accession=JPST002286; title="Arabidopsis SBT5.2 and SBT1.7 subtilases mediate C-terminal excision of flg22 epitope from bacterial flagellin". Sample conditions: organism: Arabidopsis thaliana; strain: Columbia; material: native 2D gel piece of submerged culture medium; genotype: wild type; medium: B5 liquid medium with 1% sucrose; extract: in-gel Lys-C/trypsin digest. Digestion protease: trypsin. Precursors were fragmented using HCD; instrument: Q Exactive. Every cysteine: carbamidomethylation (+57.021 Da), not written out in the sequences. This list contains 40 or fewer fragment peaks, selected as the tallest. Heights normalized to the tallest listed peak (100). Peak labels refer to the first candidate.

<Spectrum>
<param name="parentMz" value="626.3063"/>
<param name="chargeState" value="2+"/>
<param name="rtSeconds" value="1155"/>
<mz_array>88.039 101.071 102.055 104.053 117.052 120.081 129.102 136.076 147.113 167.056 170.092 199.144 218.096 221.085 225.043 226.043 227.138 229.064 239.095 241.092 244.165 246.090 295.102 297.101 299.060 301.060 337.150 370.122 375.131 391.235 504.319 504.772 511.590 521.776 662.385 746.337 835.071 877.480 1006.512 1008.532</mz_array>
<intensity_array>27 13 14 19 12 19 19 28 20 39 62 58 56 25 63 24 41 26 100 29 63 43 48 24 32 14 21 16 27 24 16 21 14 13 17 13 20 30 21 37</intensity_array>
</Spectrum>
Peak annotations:
m/z 244.165: y2
m/z 218.096: a2
m/z 246.090: b2
m/z 227.138: y2-NH3
m/z 877.480: y8
m/z 375.131: b3
m/z 229.064: b2-NH3
m/z 391.235: y3
m/z 1006.512: y9
m/z 147.113: y1
m/z 120.081: imm F
m/z 104.053: imm M
m/z 129.102: y1-H2O
m/z 662.385: y6
m/z 504.319: y4
m/z 102.055: imm E
m/z 101.071: imm Q
Leading candidate: NMESQGTLFPK
Probability correct: 99%
Mods: none; Elemental formula: C54H86N14O18S; Explained intensity: 39%; Backbone bonds with an ion: 7 of 10; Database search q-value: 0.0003; Order not fixed by the main ion series: N1-M2, S4-Q5, G6-T7